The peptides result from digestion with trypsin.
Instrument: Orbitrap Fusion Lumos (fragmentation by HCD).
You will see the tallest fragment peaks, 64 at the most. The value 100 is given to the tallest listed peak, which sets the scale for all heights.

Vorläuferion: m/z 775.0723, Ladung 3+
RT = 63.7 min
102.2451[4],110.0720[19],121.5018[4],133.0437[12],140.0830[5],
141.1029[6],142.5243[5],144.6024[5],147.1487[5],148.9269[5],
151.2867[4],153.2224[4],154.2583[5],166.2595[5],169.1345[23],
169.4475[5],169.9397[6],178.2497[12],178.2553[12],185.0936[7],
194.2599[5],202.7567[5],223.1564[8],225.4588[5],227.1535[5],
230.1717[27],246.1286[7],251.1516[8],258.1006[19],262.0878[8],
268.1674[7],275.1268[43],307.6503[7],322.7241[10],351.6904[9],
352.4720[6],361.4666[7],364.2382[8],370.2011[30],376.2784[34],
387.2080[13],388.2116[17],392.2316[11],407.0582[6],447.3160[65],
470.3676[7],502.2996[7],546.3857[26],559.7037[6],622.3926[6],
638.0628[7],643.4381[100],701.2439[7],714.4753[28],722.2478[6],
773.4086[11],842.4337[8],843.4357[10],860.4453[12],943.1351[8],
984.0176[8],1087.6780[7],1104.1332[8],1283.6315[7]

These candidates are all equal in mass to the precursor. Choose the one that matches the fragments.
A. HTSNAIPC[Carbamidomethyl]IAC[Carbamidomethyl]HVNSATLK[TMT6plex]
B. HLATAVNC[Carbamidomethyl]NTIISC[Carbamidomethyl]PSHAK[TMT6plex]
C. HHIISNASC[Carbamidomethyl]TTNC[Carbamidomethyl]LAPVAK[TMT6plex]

The answer is C. Matched ions (b and y): 1 for A, 3 for B and 12 for C.

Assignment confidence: firm, 99%
Peaks accounted for:
  110.0720 imm H
  133.0437 imm C(cam)
  230.1717 cleaved tag
  251.1516 b4^2+
  262.0878 int(C[Carbamidomethyl]T)
  268.1674 int(APV)
  275.1268 b2
  351.6904 b6^2+
  364.2382 int(HII)
  370.2011 b3-H2O
  376.2784 y1
  387.2080 b7^2+
  388.2116 b3
  447.3160 y2
  546.3857 y3
  643.4381 y4
  714.4753 y5
  773.4086 b7
  842.4337 b8-H2O
  860.4453 b8